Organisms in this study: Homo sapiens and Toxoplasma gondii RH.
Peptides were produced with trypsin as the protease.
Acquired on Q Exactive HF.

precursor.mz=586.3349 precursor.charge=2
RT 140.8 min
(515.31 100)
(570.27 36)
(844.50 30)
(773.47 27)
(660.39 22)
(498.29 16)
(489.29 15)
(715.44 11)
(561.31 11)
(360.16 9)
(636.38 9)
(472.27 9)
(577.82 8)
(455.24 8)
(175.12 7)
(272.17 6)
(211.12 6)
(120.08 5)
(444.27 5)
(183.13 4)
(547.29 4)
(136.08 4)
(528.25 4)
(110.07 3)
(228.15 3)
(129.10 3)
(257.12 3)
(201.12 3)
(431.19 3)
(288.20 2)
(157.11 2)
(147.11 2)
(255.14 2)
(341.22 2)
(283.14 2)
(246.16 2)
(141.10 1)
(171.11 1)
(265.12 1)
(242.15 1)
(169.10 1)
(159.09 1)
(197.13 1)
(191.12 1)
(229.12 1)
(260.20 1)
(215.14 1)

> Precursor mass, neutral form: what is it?
The m/z less the proton mass (1.00728), all multiplied by 2, is 1170.655 Da.

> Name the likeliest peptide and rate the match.
AANAALVWSLR (prob. 0.99)

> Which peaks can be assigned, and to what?
y1-18 157.11; immonium W 159.09; y1 175.12; b3 257.12; y2 288.20; y4 561.31; precursor-17^2 577.82; y5 660.39; y6 773.47; y7 844.50

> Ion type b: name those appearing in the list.
b3.